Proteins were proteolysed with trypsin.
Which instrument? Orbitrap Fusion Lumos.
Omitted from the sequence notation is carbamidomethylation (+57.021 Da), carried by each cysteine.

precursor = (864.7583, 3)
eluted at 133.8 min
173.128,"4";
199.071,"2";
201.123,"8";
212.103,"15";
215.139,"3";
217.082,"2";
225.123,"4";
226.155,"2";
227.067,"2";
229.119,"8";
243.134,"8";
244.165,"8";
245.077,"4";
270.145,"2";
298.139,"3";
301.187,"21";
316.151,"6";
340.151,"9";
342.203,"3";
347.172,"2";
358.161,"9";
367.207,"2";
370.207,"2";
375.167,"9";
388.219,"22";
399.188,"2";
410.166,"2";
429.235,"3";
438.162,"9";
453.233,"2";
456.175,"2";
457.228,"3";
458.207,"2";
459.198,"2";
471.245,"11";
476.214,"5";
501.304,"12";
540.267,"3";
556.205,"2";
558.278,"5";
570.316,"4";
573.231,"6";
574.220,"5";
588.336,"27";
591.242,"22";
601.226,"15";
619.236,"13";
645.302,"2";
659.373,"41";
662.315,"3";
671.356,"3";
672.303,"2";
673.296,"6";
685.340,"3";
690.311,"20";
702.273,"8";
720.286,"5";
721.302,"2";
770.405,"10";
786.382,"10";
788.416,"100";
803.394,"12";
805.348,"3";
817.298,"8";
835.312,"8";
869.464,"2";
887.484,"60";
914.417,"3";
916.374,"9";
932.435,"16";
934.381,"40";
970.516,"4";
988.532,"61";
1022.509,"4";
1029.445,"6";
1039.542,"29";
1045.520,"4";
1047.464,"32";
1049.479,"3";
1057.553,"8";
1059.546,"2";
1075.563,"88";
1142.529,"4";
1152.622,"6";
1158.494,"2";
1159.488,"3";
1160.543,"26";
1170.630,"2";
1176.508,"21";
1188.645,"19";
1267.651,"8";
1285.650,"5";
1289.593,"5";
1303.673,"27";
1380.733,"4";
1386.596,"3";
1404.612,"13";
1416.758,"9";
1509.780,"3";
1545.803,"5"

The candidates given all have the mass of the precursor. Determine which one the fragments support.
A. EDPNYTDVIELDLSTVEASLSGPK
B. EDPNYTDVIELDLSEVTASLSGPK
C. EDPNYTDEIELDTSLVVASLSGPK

EDPNYTDVIELDLSTVEASLSGPK, option A. The number of matched b and y ions is 24 for A, 22 for B and 11 for C.

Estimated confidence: 0.99
Fragment annotation: 788.416 = y8, 1075.563 = y11, 988.532 = y10, 887.484 = y9, 659.373 = y7, 934.381 = b8, 1047.464 = b9, 1303.673 = y13, 588.336 = y6, 388.219 = y4, 591.242 = a5, 1176.508 = b10, 301.187 = y3, 690.311 = internal PNYTDV, 1188.645 = y12, 601.226 = b5-18, 212.103 = internal PN, 619.236 = b5, 1404.612 = b12, 501.304 = y5, 471.245 = internal IELD, 770.405 = y8-18, 1416.758 = y14, 375.167 = internal PNY, 358.161 = internal ELD, 916.374 = b8-18, 438.162 = b4-18, 340.151 = internal ELD-18, 835.312 = b7, 243.134 = internal IE, 229.119 = internal LD, 244.165 = y2, 1057.553 = y11-18, 201.123 = internal LS, 702.273 = b6-18, 817.298 = b7-18, 1029.445 = b9-18, 316.151 = internal TDV, 1289.593 = b11, 1545.803 = y15, 476.214 = internal PNYT, 720.286 = b6, 970.516 = y10-18, 173.128 = internal LS-28, 225.123 = internal IE-18, 245.077 = b2, 1159.488 = b10-17, 342.203 = internal VIE, 429.235 = internal TDVI, 215.139 = internal IE-28, 457.228 = internal DVIE, 1386.596 = b12-18, 298.139 = internal TDV-18, 1158.494 = b10-18, 456.175 = b4, 217.082 = a2, 370.207 = y4-18, 226.155 = y2-18, 1170.630 = y12-18, 227.067 = b2-18